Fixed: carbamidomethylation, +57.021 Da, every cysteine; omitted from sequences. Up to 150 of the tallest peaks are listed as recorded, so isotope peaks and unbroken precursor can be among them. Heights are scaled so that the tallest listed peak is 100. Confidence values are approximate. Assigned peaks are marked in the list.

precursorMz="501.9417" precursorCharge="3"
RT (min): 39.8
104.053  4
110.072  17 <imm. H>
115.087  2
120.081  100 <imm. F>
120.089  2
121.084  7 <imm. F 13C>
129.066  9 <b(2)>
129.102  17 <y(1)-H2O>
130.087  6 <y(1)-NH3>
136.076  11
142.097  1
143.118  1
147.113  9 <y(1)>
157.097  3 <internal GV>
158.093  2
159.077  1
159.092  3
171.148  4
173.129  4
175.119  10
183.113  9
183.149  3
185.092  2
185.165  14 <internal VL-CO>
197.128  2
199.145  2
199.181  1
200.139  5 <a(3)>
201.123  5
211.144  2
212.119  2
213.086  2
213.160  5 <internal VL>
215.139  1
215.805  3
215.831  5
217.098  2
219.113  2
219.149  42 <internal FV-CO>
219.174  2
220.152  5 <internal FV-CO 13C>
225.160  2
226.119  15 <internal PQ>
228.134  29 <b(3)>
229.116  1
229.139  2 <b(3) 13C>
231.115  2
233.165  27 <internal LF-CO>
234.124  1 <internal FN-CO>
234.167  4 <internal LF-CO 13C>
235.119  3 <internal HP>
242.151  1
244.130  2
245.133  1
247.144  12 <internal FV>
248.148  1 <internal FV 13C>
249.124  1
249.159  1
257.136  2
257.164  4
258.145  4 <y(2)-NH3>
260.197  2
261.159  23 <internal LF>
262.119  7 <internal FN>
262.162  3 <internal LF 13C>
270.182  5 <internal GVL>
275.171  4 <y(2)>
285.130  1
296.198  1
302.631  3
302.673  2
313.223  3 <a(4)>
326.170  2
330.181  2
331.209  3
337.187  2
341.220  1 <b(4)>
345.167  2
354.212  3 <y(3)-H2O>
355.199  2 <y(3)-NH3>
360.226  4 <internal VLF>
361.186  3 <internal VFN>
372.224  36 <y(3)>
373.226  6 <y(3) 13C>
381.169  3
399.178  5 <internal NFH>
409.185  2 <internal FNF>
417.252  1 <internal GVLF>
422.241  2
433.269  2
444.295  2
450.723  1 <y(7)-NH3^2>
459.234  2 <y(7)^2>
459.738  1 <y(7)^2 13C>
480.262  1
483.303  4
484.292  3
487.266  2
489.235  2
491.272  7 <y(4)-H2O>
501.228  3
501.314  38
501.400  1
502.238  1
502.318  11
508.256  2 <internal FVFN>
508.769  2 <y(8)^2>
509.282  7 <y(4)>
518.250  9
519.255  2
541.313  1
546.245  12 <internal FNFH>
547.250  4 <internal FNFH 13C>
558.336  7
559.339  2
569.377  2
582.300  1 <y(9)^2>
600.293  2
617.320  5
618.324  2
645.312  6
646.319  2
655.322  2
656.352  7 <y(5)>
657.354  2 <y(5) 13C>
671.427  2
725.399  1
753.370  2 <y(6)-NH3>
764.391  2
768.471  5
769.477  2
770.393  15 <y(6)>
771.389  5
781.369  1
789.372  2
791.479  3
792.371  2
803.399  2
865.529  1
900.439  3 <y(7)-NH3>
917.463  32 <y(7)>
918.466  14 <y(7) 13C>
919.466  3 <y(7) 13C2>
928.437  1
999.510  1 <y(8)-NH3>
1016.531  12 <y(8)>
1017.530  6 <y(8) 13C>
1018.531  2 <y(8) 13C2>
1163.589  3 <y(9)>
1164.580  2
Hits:
#1 AGVLFVFNFHPQK (confidence 99%)
PTMs: none | Calculated monoisotopic mass: 1502.8034 Da | Precursor error: -0.1 ppm | Bond coverage: 11 of 12 | Observed mass: 1502.803 Da

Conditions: The sample was taken from Echinococcus multilocularis. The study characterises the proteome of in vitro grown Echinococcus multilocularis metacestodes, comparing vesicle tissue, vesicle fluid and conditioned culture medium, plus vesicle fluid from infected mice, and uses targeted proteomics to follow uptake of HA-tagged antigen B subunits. Recorded for this sample: material: metacestode vesicle tissue; method: nanoLC C18, Q Exactive, data-dependent label-free. Peptides were generated by digestion with trypsin. Fragmentation mode: HCD.